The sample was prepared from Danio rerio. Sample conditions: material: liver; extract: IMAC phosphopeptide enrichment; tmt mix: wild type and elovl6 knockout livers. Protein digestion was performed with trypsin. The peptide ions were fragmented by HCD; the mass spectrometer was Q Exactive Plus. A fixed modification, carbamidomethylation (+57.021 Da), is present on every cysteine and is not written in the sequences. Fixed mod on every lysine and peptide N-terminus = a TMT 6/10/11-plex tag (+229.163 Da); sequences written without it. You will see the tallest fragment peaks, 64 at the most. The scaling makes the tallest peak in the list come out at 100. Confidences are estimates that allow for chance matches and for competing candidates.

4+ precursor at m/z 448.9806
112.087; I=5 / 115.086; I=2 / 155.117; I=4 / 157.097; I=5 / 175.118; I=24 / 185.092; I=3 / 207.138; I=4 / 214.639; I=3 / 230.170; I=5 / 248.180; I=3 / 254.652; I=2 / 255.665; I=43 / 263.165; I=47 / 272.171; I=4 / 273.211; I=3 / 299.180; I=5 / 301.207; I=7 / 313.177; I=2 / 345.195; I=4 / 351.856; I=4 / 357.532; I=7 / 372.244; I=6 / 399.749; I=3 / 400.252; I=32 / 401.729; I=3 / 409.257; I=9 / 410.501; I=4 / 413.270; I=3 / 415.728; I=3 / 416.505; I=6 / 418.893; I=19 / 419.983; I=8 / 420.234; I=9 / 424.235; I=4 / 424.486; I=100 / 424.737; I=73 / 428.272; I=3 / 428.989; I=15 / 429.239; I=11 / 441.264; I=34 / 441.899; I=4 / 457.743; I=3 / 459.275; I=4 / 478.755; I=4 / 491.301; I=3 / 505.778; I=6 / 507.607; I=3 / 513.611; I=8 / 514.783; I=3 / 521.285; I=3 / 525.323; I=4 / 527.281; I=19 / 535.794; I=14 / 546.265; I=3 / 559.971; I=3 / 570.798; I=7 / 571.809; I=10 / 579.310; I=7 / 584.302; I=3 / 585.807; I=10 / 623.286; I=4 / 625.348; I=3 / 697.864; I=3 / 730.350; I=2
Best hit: AAS(+79.97)PSPYREPPRR 70%; else AASPS(+79.97)PYREPPRR 25%
Species: Danio rerio
Matched peaks under the best match: y1 = 175.118, y3 = 428.272, y3^2 = 214.639, y4 = 525.323, y4^2 = 263.165, y8^2 = 535.794, y8^3 = 357.532, y9^2 = 579.310, y10^3 = 418.893, b1 = 301.207, b2 = 372.244, y4-NH3^2 = 254.652, y7-NH3^2 = 478.755, y8-NH3^2 = 527.281, y9-NH3^2 = 570.798, y12-H3PO4^2 = 697.864, b3-H3PO4 = 441.264, b5-H3PO4 = 625.348, b8-H3PO4^2 = 521.285, b9-H3PO4^2 = 585.807, a1 = 273.211, prec-H3PO4^4 = 424.486, internal-PS-CO = 157.097, internal-PS = 185.092, internal-PYRE = 546.265, internal-PSPYRE = 730.350, imm R-NH3 = 112.087, intact tag = 230.170, prec-H3PO4^4 13C = 424.737